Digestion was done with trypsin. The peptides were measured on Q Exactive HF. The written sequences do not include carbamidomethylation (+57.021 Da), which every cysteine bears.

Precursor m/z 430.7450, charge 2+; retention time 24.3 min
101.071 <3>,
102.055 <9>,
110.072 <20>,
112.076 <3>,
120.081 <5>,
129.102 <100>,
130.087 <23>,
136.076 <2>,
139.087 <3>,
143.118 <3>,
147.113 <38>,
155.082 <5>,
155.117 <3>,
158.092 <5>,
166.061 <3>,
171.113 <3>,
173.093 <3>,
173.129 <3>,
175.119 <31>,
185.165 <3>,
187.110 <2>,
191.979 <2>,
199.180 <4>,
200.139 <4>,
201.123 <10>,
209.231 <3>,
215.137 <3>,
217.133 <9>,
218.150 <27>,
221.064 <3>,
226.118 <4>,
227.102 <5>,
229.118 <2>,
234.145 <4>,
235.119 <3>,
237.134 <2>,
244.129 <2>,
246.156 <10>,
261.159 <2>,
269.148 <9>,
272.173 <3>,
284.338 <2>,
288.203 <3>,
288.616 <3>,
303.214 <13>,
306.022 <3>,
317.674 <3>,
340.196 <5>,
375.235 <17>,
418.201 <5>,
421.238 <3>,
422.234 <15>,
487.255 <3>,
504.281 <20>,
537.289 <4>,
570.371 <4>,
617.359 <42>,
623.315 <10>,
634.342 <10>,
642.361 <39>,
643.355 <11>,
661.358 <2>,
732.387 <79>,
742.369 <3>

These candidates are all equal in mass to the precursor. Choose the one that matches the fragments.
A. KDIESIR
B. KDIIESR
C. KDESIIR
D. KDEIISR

Candidate A: KDIESIR. How many b and y ions match? 7 for A, 5 for B, 5 for C and 5 for D.

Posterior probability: 99%
Fragment matches:
mz,ion
175.119,y1
288.203,y2
375.235,y3
504.281,y4
617.359,y5
732.387,y6
244.129,b2
158.092,y1-NH3
487.255,y4-NH3
226.118,b2-H2O
227.102,b2-NH3
235.119,b4-NH3++
422.234,prec-NH3++
102.055,imm(E)